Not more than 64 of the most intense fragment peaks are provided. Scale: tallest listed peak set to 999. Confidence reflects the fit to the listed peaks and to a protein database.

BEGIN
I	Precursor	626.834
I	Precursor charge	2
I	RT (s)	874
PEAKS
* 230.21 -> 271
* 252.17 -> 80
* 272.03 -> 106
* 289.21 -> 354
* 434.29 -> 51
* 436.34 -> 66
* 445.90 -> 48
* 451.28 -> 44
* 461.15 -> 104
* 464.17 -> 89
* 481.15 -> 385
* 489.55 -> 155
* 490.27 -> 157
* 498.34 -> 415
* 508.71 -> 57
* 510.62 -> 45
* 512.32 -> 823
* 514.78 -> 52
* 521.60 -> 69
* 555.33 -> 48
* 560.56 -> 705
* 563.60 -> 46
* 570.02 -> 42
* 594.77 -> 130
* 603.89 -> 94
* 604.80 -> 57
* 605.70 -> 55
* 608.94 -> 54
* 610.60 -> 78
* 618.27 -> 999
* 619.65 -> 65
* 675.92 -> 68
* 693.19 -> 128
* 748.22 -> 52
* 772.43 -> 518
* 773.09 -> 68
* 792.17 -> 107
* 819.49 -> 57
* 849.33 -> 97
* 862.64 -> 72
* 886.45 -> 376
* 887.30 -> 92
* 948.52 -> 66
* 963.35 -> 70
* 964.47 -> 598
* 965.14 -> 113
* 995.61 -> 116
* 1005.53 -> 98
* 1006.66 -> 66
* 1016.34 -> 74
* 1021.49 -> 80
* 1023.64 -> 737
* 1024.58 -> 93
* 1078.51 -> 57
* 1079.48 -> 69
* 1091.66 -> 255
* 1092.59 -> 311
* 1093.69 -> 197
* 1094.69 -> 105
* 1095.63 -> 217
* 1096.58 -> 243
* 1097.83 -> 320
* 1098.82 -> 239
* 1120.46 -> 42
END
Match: [TMTpro]-GVVPDNHPN - confident, 99%
PTMs: a TMTpro tag on the N-terminus | Share of listed intensity explained: 50% | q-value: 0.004 | Species: Mus musculus | Neutral mass: 1251.653 Da
Fragment ions: y2 (230.21), b2 (461.15), y4-NH3 (464.17), y4 (481.15), b7^2 (512.32), b3 (560.56), precursor-H2O^2 (618.27), y6 (693.19), b5 (772.43), y7 (792.17), b6 (886.45), b6 isotope (887.30), a7 (995.61), b7-H2O (1005.53), b7-H2O isotope (1006.66), b7 (1023.64), b7 isotope (1024.58), b8 (1120.46)

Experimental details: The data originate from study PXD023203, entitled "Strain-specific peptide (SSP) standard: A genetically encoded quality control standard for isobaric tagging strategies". Derived from Mus musculus. A TMTpro 16-plex reference sample built from liver proteomes of eight genetically divergent mouse strains serves as a standard to measure reporter-ion interference, using peptides carrying strain-specific missense variants. The same mixed standard was injected in triplicate with three acquisition methods (high-resolution MS2, SPS-MS3, real-time-search MS3), each with and without FAIMS ion mobility. Conditions of this sample: material: liver; mixed channels: liver from 8 mouse strains (129S1/SvImJ, A/J, C57BL/6J, CAST/EiJ, NOD/ShiLtJ, NZO/HlLtJ, PWK/PhJ, WSB/EiJ). Proteins were subjected to digestion with trypsin. These are CID spectra acquired on Orbitrap Eclipse. Expect fragment mass errors of up to 0.5 m/z.